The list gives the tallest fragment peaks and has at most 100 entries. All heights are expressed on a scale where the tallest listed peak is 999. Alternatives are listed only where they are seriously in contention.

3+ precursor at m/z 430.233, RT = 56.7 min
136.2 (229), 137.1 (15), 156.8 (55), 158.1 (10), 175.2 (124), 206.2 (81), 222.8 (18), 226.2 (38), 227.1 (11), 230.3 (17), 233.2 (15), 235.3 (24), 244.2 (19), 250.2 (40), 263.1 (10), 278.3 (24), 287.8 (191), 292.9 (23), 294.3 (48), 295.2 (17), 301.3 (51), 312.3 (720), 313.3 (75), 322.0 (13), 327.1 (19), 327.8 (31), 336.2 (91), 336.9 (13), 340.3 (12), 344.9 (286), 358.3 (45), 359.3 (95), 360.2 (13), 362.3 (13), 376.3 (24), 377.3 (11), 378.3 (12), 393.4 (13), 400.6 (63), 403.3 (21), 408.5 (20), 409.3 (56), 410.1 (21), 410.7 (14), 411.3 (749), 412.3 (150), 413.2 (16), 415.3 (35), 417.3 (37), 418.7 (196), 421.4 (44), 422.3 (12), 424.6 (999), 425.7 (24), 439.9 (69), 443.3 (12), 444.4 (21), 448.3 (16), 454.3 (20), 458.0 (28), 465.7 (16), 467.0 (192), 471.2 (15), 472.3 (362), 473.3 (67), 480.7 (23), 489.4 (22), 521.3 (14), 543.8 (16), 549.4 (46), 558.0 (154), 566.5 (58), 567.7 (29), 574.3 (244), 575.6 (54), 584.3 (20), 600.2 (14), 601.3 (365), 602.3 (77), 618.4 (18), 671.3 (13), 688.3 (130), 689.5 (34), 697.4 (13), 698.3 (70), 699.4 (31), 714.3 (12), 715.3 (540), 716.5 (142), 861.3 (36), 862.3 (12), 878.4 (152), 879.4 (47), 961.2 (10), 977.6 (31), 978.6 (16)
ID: [TMT6plex]-EIENYVHR (99%)
Mods: a TMT 6/10/11-plex tag on the N-terminus; Molecular formula: C54[13C]4H90N15[15N]O17; Monoisotopic mass: 1287.6774 Da; Backbone bonds with an ion: 7 of 7; Source protein: RNA helicase (PAPYR_702, A0ABQ8UW72)
Ion assignments: 424.6 (prec-H2O+++) | 411.3 (y3) | 312.3 (y2) | 715.3 (b4) | 601.3 (b3) | 472.3 (b2) | 344.9 (y5++) | 574.3 (y4) | 136.2 (imm(Y)) | 287.8 (y4++) | 558.0 (b7++) | 878.4 (b5) | 412.3 (y3 isotope) | 716.5 (b4 isotope) | 688.3 (y5) | 175.2 (y1) | 359.3 (b1) | 206.2 (y3++) | 602.3 (b3 isotope) | 439.9 (b5++) | 473.3 (b2 isotope) | 409.3 (y6++) | 294.3 (y2-H2O) | 879.4 (b5 isotope) | 358.3 (b4++) | 977.6 (b6) | 489.4 (b6++) | 444.4 (a2) | 978.6 (b6 isotope) | 360.2 (b1 isotope)

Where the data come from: In terms of species, the sample is from Paratrimastix pyriformis. The sample: material: cells; tmt channels: differential centrifugation subcellular fractions (LOPIT). Proteolysis: trypsin. MS/MS on Orbitrap Fusion, fragmentation by CID. Fragment tolerance: 0.5 m/z.